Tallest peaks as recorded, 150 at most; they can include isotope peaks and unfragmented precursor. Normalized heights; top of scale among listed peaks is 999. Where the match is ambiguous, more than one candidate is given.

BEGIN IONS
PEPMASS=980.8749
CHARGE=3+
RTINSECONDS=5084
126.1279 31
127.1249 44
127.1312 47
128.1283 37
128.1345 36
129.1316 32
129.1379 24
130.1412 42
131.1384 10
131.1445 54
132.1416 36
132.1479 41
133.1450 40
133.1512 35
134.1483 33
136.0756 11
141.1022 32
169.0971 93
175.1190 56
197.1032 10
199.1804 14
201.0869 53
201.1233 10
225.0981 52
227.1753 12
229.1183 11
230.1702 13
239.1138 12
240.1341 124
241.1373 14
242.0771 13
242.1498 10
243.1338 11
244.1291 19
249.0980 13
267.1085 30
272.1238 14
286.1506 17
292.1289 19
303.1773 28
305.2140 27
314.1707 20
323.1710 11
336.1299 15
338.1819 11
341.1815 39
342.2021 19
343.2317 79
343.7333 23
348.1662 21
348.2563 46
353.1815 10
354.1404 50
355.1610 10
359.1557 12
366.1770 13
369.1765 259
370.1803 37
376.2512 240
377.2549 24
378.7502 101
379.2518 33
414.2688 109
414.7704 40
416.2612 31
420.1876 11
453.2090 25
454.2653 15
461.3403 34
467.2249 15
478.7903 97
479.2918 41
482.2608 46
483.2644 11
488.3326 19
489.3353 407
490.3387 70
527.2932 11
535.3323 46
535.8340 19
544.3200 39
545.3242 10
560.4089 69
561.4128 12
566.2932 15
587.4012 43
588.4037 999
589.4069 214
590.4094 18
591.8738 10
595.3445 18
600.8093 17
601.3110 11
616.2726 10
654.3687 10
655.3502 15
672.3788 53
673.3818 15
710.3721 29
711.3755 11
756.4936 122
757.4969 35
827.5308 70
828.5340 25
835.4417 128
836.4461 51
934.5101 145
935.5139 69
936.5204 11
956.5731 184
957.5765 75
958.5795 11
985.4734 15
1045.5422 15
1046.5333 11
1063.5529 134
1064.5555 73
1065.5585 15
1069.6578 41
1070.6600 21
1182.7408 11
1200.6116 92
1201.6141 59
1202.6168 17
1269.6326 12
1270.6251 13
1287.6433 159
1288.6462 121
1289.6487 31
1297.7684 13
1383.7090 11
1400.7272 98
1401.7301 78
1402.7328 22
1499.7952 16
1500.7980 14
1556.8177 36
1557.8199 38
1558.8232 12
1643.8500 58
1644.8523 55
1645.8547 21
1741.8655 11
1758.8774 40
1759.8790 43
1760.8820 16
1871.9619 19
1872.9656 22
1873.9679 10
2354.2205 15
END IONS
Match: [TMTpro]-ALVPAAELLDSGVISHEVYQQLQR, almost certain
Mods: a TMTpro tag on the N-terminus
Calculated mass: 2939.6041 Da
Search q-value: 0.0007
Precursor neutral mass: 2939.603 Da
Residues the ladder does not order: P4-A5
Fragment ions:
175.12  y1
303.18  y2
416.26  y3
544.32  y4
672.38  y5
835.44  y6
934.51  y7
1063.55  y8
1200.61  y9
600.81  y9++
1287.64  y10
1400.73  y11
1499.80  y12
1556.82  y13
1643.85  y14
1758.88  y15
1871.96  y16
376.25  b1
489.34  b2
588.40  b3
756.49  b5
827.53  b6
956.57  b7
1069.66  b8
1182.74  b9
1297.77  b10
286.15  y2-NH3
527.29  y4-NH3
655.35  y5-NH3
1045.54  y8-H2O
1269.63  y10-H2O
1270.63  y10-NH3
1383.71  y11-NH3
348.26  a1
461.34  a2
560.41  a3
141.10  internal PA-CO
169.10  internal PA
197.10  internal SH-CO
199.18  internal LL-CO
201.09  internal AE
201.12  internal IS
225.10  internal SH
227.18  internal LL
229.12  internal LD
239.11  internal HE-CO
240.13  internal PAA
242.15  internal QL
243.13  internal EL
244.13  internal SGV
249.10  internal HE-H2O
267.11  internal HE
272.12  internal AAE
292.13  internal YQ
314.17  internal AEL
336.13  internal SHE-H2O
338.18  internal ISH
342.20  internal LLD
348.17  internal HEV-H2O
354.14  internal SHE
359.16  internal DSGV
366.18  internal HEV
369.18  internal PAAE
420.19  internal YQQ
453.21  internal SHEV
467.22  internal ISHE
482.26  internal PAAEL
595.34  internal PAAELL
136.08  imm(Y)
305.21  intact tag
126.13  tag reporter
127.12  tag reporter
127.13  tag reporter
128.13  tag reporter
128.13  tag reporter
129.13  tag reporter
129.14  tag reporter
130.14  tag reporter
131.14  tag reporter
131.14  tag reporter
132.14  tag reporter
132.15  tag reporter
133.15  tag reporter
133.15  tag reporter
134.15  tag reporter
241.14  internal PAA isotope
370.18  internal PAAE isotope
377.25  b1 isotope
483.26  internal PAAEL isotope
490.34  b2 isotope
545.32  y4 isotope
561.41  a3 isotope
589.41  b3 isotope
590.41  b3 2nd isotope
601.31  y9++ isotope
673.38  y5 isotope
757.50  b5 isotope
828.53  b6 isotope
836.45  y6 isotope
935.51  y7 isotope
936.52  y7 2nd isotope
957.58  b7 isotope
958.58  b7 2nd isotope
1064.56  y8 isotope
1065.56  y8 2nd isotope
1070.66  b8 isotope
1201.61  y9 isotope
1202.62  y9 2nd isotope
1288.65  y10 isotope
1289.65  y10 2nd isotope
1401.73  y11 isotope
1402.73  y11 2nd isotope
1500.80  y12 isotope
1557.82  y13 isotope
1558.82  y13 2nd isotope
1644.85  y14 isotope
1645.85  y14 2nd isotope
1759.88  y15 isotope
1760.88  y15 2nd isotope
1872.97  y16 isotope
1873.97  y16 2nd isotope

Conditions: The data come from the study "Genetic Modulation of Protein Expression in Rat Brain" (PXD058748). The sample material stems from Rattus norvegicus. Recorded for this sample: material: whole brain. The sample was digested using trypsin. These are HCD spectra acquired on Orbitrap Fusion.